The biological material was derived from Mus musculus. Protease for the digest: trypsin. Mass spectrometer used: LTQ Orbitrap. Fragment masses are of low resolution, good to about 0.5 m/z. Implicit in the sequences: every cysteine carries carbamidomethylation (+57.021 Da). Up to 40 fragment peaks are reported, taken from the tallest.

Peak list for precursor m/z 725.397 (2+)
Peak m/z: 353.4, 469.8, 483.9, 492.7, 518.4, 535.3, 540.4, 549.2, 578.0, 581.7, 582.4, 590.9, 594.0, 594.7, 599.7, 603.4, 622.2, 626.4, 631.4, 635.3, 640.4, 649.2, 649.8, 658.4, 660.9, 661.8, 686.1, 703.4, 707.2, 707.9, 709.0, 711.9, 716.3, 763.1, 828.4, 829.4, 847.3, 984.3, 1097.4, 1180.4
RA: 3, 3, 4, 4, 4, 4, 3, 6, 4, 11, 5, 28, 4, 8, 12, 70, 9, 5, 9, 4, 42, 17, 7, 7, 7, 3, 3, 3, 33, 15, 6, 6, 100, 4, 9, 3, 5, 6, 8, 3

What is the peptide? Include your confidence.
EDSQR[+6.0201]PGAHLTVK[+6.0201] - 0.99

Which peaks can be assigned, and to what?
353.4 = y3 | 590.9 = b11-H2O 2+ | 594.7 = y11-H2O 2+ or y11-NH3 2+ | 599.7 = b11 2+ | 603.4 = y5 or y11 2+ | 622.2 = b5 | 640.4 = b12-H2O 2+ | 649.2 = b12 2+ | 660.9 = y12 2+ | 716.3 = p-H2O 2+ | 828.4 = y8 | 847.3 = b8 | 984.3 = b9 | 1097.4 = b10 | 1180.4 = b11-H2O

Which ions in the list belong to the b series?
b5, b8, b9, b10, b11 and b12.

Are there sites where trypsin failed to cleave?
None.